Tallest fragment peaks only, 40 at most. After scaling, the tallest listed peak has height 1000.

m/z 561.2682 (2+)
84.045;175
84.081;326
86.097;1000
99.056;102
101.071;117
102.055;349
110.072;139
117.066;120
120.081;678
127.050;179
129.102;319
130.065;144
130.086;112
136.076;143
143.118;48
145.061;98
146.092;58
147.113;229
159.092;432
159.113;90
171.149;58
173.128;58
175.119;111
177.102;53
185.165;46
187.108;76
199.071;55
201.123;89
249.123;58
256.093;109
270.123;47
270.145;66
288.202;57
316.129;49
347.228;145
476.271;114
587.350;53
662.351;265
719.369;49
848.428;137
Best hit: GSEWWESLK
Assignment confidence: 0.99
Other possibilities: nothing close
Molecular formula: C52H72N12O16
Share of listed intensity explained: 66%
Backbone bonds with an ion: 6 of 8
Order not fixed by the main ion series: G1-S2, S7-L8
Labelled peaks: 147.113: y1; 347.228: y3; 476.271: y4; 662.351: y5; 848.428: y6; 145.061: b2; 129.102: y1-18; 130.086: y1-17; 127.050: b2-18; 256.093: b3-18; 117.066: a2; 173.128: internal-SL-28; 201.123: internal-SL; 316.129: internal-EW; 84.045: imm. E-18; 84.081: imm. K-17; 86.097: imm. L/I; 102.055: imm. E; 159.092: imm. W

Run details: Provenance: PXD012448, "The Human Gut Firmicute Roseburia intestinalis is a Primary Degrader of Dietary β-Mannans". Sample species: Roseburia intestinalis L1-82. Experimental condition: strain: L1-82; genome: PRJNA30005; medium: YCFA with 0.5% acetylated galactoglucomannan; time: mid-exponential phase. Cleavage enzyme: trypsin. These are HCD spectra acquired on Q Exactive.